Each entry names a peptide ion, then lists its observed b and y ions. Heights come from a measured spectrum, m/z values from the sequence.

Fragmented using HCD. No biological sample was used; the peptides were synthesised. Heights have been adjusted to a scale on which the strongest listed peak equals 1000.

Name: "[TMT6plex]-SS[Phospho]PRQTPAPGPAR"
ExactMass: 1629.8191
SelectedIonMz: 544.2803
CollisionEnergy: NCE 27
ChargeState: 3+
x: [175.119,369.181,433.210,483.734,484.201,497.283,567.779,574.320,665.373,728.861,766.421,894.479]
relInt: [20,110,20,40,180,10,20,1000,40,10,10,30]
label: ["y1","b4^2","b5^2","b6^2","b2","y5","b8^2","y11^2","y7","b12^2","y8","y9"]

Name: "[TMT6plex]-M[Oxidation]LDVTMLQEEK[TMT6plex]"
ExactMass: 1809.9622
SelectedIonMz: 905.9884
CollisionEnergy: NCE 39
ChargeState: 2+
x: [376.276,377.206,490.290,505.318,605.317,634.361,704.385,762.419,805.433,875.504,936.473,1006.544,1049.557,1107.592,1206.660,1321.687,1434.771]
relInt: [1000,320,40,560,230,440,60,320,70,270,40,190,30,170,140,60,50]
label: ["y1","b1","b2","y2","b3","y3","b4","y4","b5","y5","b6","y6","b7","y7","y8","y9","y10"]

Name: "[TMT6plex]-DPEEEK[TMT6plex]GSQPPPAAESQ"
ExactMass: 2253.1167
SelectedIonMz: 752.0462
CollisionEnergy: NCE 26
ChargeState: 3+
x: [147.076,234.108,345.197,363.151,434.188,593.821,602.278,622.332,665.848,699.331,700.335,729.877,778.404,796.384,826.930,910.975,946.494,1011.015,1054.531,1458.748]
relInt: [110,190,30,20,10,20,20,10,40,40,10,1000,100,270,30,100,110,230,90,30]
label: ["y1","y2","b1","y3","y4","b6^2","y6","b7^2","b8^2","y7","b4","b9^2","b10^2","y8","b11^2","b13^2","b14^2","b15^2","b16^2","b9"]

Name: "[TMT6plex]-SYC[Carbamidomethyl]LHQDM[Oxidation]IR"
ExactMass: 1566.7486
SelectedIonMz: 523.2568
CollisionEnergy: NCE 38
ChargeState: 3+
x: [175.119,288.203,317.202,408.195,435.238,445.723,480.266,509.753,544.752,550.265,567.266,626.284,640.296,640.784,678.324,753.380,815.383,890.439]
relInt: [311,81,122,189,108,284,432,203,41,162,419,27,1000,54,284,622,95,54]
label: ["y1","y2","b1","y6^2","y3","b5^2","b2","b6^2","y8^2","y4","b7^2","y9^2","b3","b8^2","y5","b4","y6","b5"]

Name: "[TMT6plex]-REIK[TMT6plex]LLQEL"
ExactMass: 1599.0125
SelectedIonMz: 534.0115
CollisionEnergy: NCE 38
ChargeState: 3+
x: [132.102,193.639,258.161,493.332,549.874,606.416,670.445,734.966]
relInt: [750,125,250,500,875,1000,875,375]
label: ["y1","b1^2","b2^2","b4^2","b5^2","b6^2","b7^2","b8^2"]

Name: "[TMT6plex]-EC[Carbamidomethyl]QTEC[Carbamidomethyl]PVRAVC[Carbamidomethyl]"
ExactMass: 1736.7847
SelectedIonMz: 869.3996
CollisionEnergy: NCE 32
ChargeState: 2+
x: [179.048,278.117,359.213,505.255,519.243,647.302,695.326,701.376,730.845,748.350,780.379,861.407,877.392,990.450,1037.423,1091.497,1219.556,1233.544,1379.586]
relInt: [210,70,440,90,170,190,490,250,350,130,840,1000,500,80,340,100,70,50,70]
label: ["y1","y2","b1","y4","b2","b3","b9^2","y6","b10^2","b4","b11^2","y7","b5","y8","b6","y9","y10","b8","y11"]

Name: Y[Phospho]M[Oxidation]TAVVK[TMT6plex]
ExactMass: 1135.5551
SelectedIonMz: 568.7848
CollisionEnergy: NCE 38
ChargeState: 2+
x: [376.276,391.072,475.344,492.120,574.413,645.450,746.497]
relInt: [810,460,1000,90,620,400,490]
label: ["y1","b2","y2","b3","y3","y4","y5"]

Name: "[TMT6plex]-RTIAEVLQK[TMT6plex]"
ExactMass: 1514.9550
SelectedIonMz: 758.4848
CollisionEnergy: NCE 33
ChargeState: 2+
x: [376.276,386.271,487.319,504.334,570.851,600.403,617.418,716.487,800.483,845.529,899.551,916.567,1012.635,1029.651,1130.698,1140.694]
relInt: [1000,760,160,460,150,80,400,490,420,110,160,180,190,150,500,300]
label: ["y1","b1","b2","y2","b8^2","b3","y3","y4","b5","y5","b6","y6","b7","y7","y8","b8"]

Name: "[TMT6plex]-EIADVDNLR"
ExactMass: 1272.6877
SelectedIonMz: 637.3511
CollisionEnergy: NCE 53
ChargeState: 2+
x: [175.119,259.140,288.203,359.213,366.188,402.246,472.297,517.273,543.334,616.341,658.361,731.368,757.429,872.456]
relInt: [1000,10,140,990,10,420,310,30,200,110,580,10,20,50]
label: ["y1","y4^2","y2","b1","y6^2","y3","b2","y4","b3","y5","b4","y6","b5","b6"]

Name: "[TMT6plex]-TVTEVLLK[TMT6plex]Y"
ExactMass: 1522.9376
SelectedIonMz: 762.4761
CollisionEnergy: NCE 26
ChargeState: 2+
x: [331.218,430.286,531.334,539.339,652.423,660.377,671.939,759.445,765.507,864.576,872.529,985.613,993.618,1094.666,1193.734]
relInt: [220,230,120,230,210,250,1000,240,220,150,210,140,60,180,110]
label: ["b1","b2","b3","y2","y3","b4","b8^2","b5","y4","y5","b6","b7","y6","y7","y8"]

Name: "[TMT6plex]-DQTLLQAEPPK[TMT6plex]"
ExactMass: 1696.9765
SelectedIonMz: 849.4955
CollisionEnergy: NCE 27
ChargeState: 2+
x: [345.197,376.276,473.256,473.328,570.381,574.303,687.387,699.424,770.461,800.472,898.520,928.530,999.567,1011.604,1124.688,1128.610,1225.735]
relInt: [110,210,60,100,1000,100,150,80,90,150,60,100,70,40,10,230,10]
label: ["b1","y1","b2","y2","y3","b3","b4","y4","y5","b5","y6","b6","b7","y7","y8","b8","y9"]

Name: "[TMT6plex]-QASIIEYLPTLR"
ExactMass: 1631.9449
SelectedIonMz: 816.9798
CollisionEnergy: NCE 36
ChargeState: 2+
x: [175.119,288.203,358.229,429.266,486.303,516.298,599.388,629.382,742.466,762.451,871.509,891.493,1004.578,1034.572,1117.662,1147.656,1204.694,1275.731,1345.756]
relInt: [610,100,910,380,420,610,110,630,430,450,1000,310,460,680,260,520,430,740,20]
label: ["y1","y2","b1","b2","y4","b3","y5","b4","b5","y6","b6","y7","y8","b7","y9","b8","y10","y11","b10"]

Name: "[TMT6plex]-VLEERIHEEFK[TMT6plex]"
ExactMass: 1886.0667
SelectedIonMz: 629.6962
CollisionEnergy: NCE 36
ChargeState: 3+
x: [329.239,376.276,428.758,442.323,459.748,516.290,523.344,553.830,571.365,594.340,618.351,652.387,658.862,682.872,700.408,723.383,756.406,779.925,781.429,918.488,1031.572,1106.652,1235.695,1364.737]
relInt: [430,410,440,240,250,60,500,140,560,380,270,510,1000,370,230,80,80,580,640,340,220,40,30,50]
label: ["b1","y1","b5^2","b2","y5^2","y6^2","y2","b7^2","b3","y7^2","b8^2","y3","y8^2","b9^2","b4","y9^2","b10^2","y10^2","y4","y5","y6","b7","b8","b9"]

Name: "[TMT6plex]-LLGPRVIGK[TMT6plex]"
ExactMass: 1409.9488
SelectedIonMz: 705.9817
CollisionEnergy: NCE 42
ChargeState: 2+
x: [343.254,376.276,433.297,449.805,456.338,478.316,513.360,534.858,546.381,645.450,766.514,955.625,1035.688,1068.709]
relInt: [1000,520,560,60,580,160,360,80,330,190,170,140,60,110]
label: ["b1","y1","y2","y6^2","b2","y7^2","b3","y8^2","y3","y4","b5","y7","b8","y8"]